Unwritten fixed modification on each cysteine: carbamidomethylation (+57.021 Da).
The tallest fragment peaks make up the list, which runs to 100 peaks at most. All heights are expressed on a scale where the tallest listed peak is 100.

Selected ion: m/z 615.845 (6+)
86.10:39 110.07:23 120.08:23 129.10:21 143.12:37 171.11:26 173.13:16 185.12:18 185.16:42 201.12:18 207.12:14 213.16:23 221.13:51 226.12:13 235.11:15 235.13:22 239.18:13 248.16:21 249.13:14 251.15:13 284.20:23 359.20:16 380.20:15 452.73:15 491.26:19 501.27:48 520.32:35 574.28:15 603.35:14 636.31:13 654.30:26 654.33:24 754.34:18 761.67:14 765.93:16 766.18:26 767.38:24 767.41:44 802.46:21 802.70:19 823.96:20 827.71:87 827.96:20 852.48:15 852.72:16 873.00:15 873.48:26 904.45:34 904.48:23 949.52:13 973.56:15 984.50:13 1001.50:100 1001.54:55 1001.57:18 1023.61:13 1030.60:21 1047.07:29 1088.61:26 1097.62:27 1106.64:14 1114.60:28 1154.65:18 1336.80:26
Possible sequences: {"VALVTFNSAAHNKPSLIRDLLDTVLPHLYNETK": "60%"}
Observed mass: 3689.026 Da
Fragment annotation:
491.26: y4
654.30: y5 +Y
904.45: y7 +HL
452.73: y7^2
1001.50: y8 +P
501.27: y8^2
1114.60: y9 +L
171.11: b2 +VA
284.20: b3 +L
873.48: b17-H2O^2
143.12: a2
86.10: Imm-L/I
110.07: Imm-H
120.08: Imm-F

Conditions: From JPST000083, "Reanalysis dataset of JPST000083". The biological source of the sample is Homo sapiens. The sample: strain: 414C2 induced pluripotent stem cell line; material: cells. The proteins were cleaved with trypsin. Instrument used: TripleTOF 5600.